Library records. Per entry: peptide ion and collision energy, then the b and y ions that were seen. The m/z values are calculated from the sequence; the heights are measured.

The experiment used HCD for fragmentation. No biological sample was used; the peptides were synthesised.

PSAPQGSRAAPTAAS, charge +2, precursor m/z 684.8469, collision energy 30
```
106.05:4 y1
177.09:13 y2
185.09:25 b2
248.12:4 y3
256.13:49 b3
353.18:2 b4
426.72:2 b9 2+
446.22:37 y5
462.24:15 b10 2+
481.24:11 b5
510.76:5 b11 2+
517.26:5 y6
557.29:57 y12 2+
561.29:29 b12 2+
588.30:15 y7
592.80:17 y13 2+
596.81:55 b13 2+
632.33:39 b14 2+
744.40:3 y8
781.40:2 b8
831.43:4 y9
852.43:5 b9
888.45:20 y10
923.47:48 b10
1016.51:9 y11
1113.56:100 y12
1121.57:5 b12
1184.60:15 y13
1192.61:10 b13
1271.63:17 y14
```

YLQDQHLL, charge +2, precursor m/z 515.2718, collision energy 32
```
132.10:38 y1
245.19:18 y2
277.15:51 b2
377.20:8 y6 2+
382.24:51 y3
433.74:12 y7 2+
510.30:18 y4
625.33:51 y5
753.39:100 y6
785.36:10 b6
866.47:48 y7
```

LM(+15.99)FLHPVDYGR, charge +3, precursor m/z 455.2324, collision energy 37
```
175.12:16 y1
232.14:4 y2
261.13:11 b2
353.68:8 y6 2+
395.20:95 y3
408.20:18 b3
422.21:9 y7 2+
510.23:37 y4
552.29:1 y9 2+
609.30:20 y5
706.35:100 y6
843.41:13 y7
956.49:3 y8
```

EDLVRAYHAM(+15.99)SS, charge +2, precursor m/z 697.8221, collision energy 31
```
193.08:7 y2
245.08:11 b2
340.12:21 y3
356.14:3 y6 2+
358.16:7 b3
411.15:13 y4
492.75:66 b8 2+
528.27:91 b9 2+
548.21:20 y5
575.79:25 y10 2+
601.78:100 b10 2+
633.30:6 y11 2+
645.30:24 b11 2+
684.37:9 b6
711.28:3 y6
847.43:48 b7
938.41:10 y8
984.49:54 b8
1037.48:6 y9
1055.53:29 b9
```

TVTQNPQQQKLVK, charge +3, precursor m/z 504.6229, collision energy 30
```
147.11:16 y1
201.12:34 b2
246.18:8 y2
302.17:2 b3
359.27:4 y3
484.80:27 y8 2+
487.36:3 y4
541.82:30 y9 2+
544.27:2 b5
605.85:7 y10 2+
615.42:5 y5
656.37:100 y11 2+
705.91:5 y12 2+
743.48:8 y6
871.54:3 y7
968.59:38 y8
1082.63:17 y9
```

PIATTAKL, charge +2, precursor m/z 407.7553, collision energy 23
```
132.10:8 y1
211.14:38 b2
260.20:10 y2
282.18:11 b3
331.23:4 y3
342.21:5 b7 2+
383.23:5 b4
432.28:5 y4
484.28:3 b5
533.33:14 y5
555.31:11 b6
604.37:100 y6
683.41:4 b7
717.45:24 y7
```